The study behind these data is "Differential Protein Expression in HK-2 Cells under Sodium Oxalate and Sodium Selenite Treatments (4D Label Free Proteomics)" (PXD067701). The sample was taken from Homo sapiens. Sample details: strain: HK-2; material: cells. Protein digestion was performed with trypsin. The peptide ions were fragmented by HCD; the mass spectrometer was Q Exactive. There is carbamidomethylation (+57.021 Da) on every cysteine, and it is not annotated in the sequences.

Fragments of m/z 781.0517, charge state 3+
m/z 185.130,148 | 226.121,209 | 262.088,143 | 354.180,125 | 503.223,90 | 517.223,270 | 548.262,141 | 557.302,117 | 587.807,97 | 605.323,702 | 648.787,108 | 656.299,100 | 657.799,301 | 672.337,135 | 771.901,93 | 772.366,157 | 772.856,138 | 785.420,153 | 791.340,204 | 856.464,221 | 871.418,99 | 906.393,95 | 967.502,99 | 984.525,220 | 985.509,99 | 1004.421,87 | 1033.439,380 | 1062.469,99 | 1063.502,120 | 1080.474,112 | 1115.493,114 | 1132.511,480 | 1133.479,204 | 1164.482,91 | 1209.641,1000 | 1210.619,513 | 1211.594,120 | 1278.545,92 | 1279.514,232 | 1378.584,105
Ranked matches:
#1 TCSKPSENEVPQQAIDSHSVK (very likely)
Modified residues: only the fixed ones | Calculated monoisotopic mass: 2340.1016 Da | Precursor mass error: +13.5 ppm | Bonds covered: 7 of 20 | Protein's organism: Homo sapiens
Explained peaks: 185.130: internal-AI | 226.121: internal-PQ | 262.088: b2 | 354.180: internal-PQQ | 517.223: b9++ | 605.323: y11++ | 656.299: internal-PSENEV | 672.337: y6 | 785.420: y7 | 856.464: y8 | 967.502: y9-NH3 | 984.525: y9 | 1033.439: b9 | 1115.493: b10-NH3 | 1132.511: b10 | 1209.641: y11